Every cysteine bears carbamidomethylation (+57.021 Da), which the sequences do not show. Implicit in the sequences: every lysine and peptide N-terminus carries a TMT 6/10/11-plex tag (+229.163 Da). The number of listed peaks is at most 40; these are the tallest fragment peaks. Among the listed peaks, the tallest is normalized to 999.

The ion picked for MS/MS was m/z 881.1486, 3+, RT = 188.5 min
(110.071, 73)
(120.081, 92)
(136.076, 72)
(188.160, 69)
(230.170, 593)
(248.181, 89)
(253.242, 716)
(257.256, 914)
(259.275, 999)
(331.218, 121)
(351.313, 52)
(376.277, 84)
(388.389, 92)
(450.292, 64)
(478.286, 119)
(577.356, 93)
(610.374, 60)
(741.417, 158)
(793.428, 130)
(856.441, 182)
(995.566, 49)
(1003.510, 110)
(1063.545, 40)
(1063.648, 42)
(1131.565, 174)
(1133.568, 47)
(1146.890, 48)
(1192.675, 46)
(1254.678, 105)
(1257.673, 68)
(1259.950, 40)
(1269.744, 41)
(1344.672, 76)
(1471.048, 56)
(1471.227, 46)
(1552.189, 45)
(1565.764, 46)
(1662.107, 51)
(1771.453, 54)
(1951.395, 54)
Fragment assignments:
immonium F: 120.081
intact tag: 230.170
b1: 331.218
y1: 376.277
a2: 450.292
b2: 478.286
b3: 577.356
y3: 610.374
y4: 741.417
b5: 793.428
y5: 856.441
y6: 1003.510
y7: 1131.565
b15²⁺: 1133.568
y9: 1344.672
Peptide call: TFVTDKFNVQFDMFSK (prob. 0.99)
Measured neutral mass: 2640.424 Da

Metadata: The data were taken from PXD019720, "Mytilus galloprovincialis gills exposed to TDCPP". The sample analysed here came from Mytilus galloprovincialis. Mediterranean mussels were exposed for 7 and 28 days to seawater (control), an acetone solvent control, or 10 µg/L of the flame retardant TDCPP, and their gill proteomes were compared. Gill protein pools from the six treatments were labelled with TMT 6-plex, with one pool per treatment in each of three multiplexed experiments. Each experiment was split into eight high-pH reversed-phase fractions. Digest: trypsin. Instrument used: LTQ Orbitrap Elite.